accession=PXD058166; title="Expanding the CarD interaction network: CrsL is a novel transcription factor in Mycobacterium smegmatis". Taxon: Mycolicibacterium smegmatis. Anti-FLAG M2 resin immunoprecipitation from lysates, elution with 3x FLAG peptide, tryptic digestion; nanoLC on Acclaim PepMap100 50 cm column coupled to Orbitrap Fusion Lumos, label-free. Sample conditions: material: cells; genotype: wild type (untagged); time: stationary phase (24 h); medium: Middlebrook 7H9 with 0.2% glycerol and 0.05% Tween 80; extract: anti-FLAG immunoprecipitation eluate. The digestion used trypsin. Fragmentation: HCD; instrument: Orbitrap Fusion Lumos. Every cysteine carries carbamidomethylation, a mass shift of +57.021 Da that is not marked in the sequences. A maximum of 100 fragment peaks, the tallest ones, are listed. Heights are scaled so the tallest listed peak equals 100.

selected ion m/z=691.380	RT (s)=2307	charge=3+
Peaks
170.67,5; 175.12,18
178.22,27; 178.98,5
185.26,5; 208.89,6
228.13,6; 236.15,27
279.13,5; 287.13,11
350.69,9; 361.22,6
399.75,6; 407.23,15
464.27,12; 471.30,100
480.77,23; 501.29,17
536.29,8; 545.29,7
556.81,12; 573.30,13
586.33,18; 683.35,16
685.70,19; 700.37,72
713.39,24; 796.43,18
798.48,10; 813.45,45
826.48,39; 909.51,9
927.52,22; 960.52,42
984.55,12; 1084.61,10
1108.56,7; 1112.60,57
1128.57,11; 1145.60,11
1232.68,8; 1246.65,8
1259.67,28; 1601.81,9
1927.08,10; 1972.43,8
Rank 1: INRIESITGQFLNDPAKR 99%
Modifications: none; Formula: C90H150N28O28; Matched intensity: 85%; Cleavages seen: 11 of 17
Fragment assignments:
471.30	y4
700.37	y6
1112.60	b10
813.45	y7
960.52	y8
826.48	b7
1259.67	b11
236.15	y4++
713.39	b6
480.77	y8++
927.52	b8
685.70	precursor-NH3+++
175.12	y1
796.43	y7-NH3
586.33	y5
683.35	y6-NH3
407.23	y7++
573.30	y10++
984.55	b9
556.81	b10++
464.27	b8++
1128.57	y10-NH3
1145.60	y10
287.13	int TGQ
1084.61	a10
798.48	a7
909.51	b8-H2O
350.69	y6++
1601.81	b14
1246.65	y11
228.13	b2